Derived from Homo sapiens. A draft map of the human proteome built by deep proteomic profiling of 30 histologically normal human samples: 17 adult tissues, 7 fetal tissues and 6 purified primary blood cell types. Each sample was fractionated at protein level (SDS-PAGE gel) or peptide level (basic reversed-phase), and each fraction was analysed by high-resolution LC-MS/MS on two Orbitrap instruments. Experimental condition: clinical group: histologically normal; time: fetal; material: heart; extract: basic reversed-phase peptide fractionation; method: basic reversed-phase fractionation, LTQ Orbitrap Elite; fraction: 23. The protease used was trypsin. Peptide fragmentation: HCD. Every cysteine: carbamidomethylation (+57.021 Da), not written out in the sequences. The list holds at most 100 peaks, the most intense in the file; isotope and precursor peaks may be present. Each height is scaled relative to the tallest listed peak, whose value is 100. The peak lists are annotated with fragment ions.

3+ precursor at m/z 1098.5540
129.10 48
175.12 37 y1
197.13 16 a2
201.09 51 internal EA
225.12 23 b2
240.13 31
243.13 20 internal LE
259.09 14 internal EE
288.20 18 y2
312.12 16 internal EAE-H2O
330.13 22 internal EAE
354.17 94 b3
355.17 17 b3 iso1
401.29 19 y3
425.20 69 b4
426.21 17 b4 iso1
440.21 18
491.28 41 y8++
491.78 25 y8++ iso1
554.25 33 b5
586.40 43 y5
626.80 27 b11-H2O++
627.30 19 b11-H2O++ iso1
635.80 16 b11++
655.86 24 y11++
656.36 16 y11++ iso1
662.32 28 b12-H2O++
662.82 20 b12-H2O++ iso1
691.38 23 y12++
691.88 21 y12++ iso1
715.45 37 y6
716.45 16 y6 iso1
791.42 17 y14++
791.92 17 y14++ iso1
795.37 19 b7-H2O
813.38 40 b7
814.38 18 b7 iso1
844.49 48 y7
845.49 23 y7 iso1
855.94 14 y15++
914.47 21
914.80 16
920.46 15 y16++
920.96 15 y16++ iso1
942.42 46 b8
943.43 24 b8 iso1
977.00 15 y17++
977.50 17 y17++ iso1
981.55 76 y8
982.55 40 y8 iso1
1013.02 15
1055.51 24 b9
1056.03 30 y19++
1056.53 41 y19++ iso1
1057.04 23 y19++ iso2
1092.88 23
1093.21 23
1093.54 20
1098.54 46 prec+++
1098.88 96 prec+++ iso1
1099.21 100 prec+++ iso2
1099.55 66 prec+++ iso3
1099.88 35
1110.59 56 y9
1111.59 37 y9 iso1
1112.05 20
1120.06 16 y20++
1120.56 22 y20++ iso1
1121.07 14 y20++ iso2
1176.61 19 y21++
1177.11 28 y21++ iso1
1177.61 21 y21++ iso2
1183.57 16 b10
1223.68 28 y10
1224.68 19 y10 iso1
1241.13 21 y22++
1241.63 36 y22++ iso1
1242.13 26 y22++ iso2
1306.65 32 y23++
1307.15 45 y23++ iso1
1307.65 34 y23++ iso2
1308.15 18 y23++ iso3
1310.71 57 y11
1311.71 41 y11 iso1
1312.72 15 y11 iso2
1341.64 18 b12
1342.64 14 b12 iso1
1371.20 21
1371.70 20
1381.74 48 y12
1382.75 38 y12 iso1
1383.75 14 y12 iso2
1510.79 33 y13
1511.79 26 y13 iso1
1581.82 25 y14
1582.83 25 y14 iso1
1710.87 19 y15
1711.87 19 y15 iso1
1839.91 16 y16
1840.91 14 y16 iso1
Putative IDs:
1. (-17.03)-QLEAEKMELQSALEEAEASLEHEEGKILR	secure
Modifications: cyclisation to pyroglutamate on the N-terminus
Mass error: +8.2 ppm
Matched intensity: 89%
Backbone bonds with an ion: 26 of 28
From protein: Myosin-7 (MYH7, P12883)
Residues: 1532-1560
Protein's organism: Homo sapiens
Residues whose order the peaks leave open: Q1-L2, G25-K26